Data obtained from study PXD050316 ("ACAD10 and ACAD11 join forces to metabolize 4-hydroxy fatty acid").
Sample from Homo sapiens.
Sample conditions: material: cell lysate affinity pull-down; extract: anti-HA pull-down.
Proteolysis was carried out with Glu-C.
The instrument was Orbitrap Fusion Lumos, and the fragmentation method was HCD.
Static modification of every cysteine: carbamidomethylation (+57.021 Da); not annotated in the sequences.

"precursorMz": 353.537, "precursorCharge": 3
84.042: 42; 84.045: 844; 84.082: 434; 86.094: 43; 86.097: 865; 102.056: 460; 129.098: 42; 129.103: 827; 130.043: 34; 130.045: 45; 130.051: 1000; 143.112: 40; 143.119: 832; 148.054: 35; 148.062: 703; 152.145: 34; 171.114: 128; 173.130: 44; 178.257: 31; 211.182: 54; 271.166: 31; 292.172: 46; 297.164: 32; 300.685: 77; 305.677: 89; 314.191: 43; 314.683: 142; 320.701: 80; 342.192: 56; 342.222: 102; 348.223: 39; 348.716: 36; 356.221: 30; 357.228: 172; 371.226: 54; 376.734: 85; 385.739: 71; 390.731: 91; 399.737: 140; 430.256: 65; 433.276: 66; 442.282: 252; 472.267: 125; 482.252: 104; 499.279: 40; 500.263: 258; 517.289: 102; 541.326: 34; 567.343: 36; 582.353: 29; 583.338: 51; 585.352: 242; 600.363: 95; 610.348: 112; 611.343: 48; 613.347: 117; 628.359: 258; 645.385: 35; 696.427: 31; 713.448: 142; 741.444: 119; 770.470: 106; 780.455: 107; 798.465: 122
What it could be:
#1 GLKGQRASLE: 99%
Mods: none | Calculated monoisotopic mass: 1057.5880 Da | Cleavages seen: 5 of 9 | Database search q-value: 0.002 | Source protein: Keratin, type II cytoskeletal 8 (KRT8, P05787) | Protein positions: 323-332 | Neutral mass: 1057.589 Da | Order not fixed by the main ion series: G1-L2, K3-R6
Peak identities: 148.062 [y1]; 171.114 [b2]; 320.701 [b6(2+)]; 356.221 [b7(2+)]; 798.465 [b8]; 399.737 [b8(2+)]; 130.051 [y1-18]; 780.455 [b8-18]; 390.731 [b8-18(2+)]; 143.119 [a2]; 770.470 [a8]; 342.192 [internal-GQR]; 84.045 [imm(E-18)]; 84.082 [imm(K-17)]; 86.097 [imm(L/I)]; 102.056 [imm(E)]